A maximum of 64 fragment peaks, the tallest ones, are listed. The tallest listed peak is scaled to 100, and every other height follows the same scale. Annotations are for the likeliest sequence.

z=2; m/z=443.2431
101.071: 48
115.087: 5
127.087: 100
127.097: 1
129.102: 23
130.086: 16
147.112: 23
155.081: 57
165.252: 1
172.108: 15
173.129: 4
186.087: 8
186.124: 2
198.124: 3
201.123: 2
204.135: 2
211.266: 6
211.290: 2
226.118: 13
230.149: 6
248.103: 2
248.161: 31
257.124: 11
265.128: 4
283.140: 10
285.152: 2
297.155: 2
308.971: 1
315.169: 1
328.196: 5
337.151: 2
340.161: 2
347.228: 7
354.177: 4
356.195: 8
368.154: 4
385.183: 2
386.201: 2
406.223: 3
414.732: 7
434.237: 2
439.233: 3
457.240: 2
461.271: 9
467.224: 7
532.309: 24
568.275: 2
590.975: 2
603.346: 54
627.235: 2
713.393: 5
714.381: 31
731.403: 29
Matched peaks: 147.112 [y(1) +K]; 248.161 [y(2) +T]; 347.228 [y(3) +V]; 461.271 [y(4) +N]; 532.309 [y(5) +A]; 603.346 [y(6) +A]; 731.403 [y(7) +Q]; 414.732 [y(8)++ +P]; 155.081 [b(2) +GP]; 283.140 [b(3) +Q]; 354.177 [b(4) +A]; 129.102 [y(1)-H2O]; 130.086 [y(1)-NH3]; 230.149 [y(2)-H2O]; 713.393 [y(7)-H2O]; 714.381 [y(7)-NH3]; 406.223 [y(8)-NH3++]; 265.128 [b(3)-H2O]; 337.151 [b(4)-NH3]; 127.087 [a(2)]; 434.237 [p-H2O++]; 173.129 [internal VT-CO]; 186.087 [internal AN]; 198.124 [internal PQ-CO]; 201.123 [internal VT]; 226.118 [internal PQ]; 257.124 [internal AAN]; 297.155 [internal PQA]; 356.195 [internal AANV]; 385.183 [internal QAAN]; 386.201 [internal ANVT]; 101.071 [imm. Q]
Assignment: GPQAANVTK - 0.99
Modifications: none | Theoretical neutral mass: 884.4716 Da | Precursor mass error: +0.1 ppm | Explained intensity: 89% | Bonds covered: 8 of 8 | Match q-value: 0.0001 | Protein: Cold shock protein CspB (cspB, P32081) | Location: 57-65 | Taxon: Bacillus subtilis | Order taken from the database: none

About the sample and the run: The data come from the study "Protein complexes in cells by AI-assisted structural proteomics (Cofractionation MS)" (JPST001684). This sample is of Bacillus subtilis subsp. subtilis str. 168 origin. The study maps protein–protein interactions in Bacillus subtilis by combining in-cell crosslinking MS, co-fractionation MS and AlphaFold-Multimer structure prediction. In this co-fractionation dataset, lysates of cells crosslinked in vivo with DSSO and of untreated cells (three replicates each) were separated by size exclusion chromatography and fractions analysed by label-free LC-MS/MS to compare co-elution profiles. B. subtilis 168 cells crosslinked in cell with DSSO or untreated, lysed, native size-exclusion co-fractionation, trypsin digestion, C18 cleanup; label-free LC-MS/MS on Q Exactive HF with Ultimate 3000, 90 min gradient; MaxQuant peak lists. Conditions of this sample: strain: 168. Digestion protease: trypsin.